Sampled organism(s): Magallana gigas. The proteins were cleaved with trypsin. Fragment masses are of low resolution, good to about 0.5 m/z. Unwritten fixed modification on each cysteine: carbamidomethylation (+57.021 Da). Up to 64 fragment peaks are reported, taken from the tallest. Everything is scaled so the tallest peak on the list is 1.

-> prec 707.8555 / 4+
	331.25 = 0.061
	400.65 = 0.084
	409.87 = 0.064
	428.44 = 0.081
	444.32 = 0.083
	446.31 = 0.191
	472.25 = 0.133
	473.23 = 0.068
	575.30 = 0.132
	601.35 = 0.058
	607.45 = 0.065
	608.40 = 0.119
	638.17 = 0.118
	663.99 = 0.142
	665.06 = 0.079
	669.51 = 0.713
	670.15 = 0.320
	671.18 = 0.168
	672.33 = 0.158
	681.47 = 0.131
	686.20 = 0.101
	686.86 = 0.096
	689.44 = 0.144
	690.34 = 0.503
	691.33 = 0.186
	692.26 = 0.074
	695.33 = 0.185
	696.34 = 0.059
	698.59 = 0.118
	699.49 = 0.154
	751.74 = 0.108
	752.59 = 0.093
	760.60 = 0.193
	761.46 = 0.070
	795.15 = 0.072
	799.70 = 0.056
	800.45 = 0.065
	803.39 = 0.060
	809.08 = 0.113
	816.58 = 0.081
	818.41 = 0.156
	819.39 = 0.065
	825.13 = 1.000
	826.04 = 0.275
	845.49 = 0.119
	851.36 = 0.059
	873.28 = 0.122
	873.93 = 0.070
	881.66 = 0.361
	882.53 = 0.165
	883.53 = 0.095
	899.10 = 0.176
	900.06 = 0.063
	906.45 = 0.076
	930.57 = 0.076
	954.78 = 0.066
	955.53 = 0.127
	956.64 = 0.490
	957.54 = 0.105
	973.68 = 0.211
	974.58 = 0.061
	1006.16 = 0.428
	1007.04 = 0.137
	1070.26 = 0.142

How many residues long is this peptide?
Number of residues: 24.

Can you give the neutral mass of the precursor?
2827.393 Da. Working: subtract the proton mass 1.00728 from the m/z, then multiply by 4.

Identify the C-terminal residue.
Arginine (R)

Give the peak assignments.
690.34 -> y6; 956.64 -> b16++; 1006.16 -> b17++; 973.68 -> y17++; 446.31 -> y4; 691.33 -> y6 iso1; 899.10 -> b15++; 818.41 -> y7; 1070.26 -> b18++; 575.30 -> y5; 809.08 -> y14++; 751.74 -> y13++; 873.93 -> y15++; 819.39 -> y7 iso1; 409.87 -> y7++

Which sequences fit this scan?
YNQQHVISLEDVKLEDVQDEGTLR
Confidence: confident

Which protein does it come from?
Pleckstrin-like protein domain-containing family F member 2 (CGI_10007103, K1P8I1), residues 74 to 97 (shared; other genes: 1).